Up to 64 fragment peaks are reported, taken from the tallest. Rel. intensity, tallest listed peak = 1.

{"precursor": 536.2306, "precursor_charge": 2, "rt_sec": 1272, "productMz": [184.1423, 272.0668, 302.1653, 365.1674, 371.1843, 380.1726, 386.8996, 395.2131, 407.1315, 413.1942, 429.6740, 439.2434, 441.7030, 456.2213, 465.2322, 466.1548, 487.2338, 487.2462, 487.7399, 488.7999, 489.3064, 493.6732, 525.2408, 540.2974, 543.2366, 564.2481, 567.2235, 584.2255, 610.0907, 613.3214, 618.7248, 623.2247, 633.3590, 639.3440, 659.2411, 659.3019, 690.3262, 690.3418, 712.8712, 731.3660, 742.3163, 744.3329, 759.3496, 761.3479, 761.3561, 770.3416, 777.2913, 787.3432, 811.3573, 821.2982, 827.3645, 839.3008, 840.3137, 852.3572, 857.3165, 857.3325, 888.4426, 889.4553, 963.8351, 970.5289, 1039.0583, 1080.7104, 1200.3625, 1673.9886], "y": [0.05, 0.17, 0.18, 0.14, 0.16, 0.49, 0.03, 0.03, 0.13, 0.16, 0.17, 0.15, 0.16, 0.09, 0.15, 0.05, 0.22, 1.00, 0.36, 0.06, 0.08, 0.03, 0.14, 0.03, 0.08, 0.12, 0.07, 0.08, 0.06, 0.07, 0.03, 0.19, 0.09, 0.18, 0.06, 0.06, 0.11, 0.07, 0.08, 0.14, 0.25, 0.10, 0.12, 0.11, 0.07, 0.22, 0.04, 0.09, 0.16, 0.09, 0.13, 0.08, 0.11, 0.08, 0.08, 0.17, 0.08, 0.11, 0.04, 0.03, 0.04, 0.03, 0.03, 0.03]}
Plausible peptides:
1. TLSFS(+79.97)HDGK	0.80
2. TLS(+79.97)FSHDGK	0.20
Source protein: THO complex subunit 3 (THOC3, Q96J01)
Position in protein: 271-279
Observed mass: 1070.447 Da
Ions assigned (best match):
b3	302.17
y7-H3PO4++	380.17
y4	456.22
prec-H3PO4++	487.25
y5-H3PO4	525.24
y5	623.22
y7-H3PO4	759.35
b7-H3PO4	770.34
b8-H3PO4	827.36
y7-H2O	839.30
y7	857.32

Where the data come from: The material is from Homo sapiens. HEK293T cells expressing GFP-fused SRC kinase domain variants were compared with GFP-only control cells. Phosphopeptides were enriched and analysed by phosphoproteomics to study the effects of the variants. Sample conditions: strain: HEK293T; material: cell lysate; extract: TiO2 phosphopeptide enrichment. enzyme=trypsin.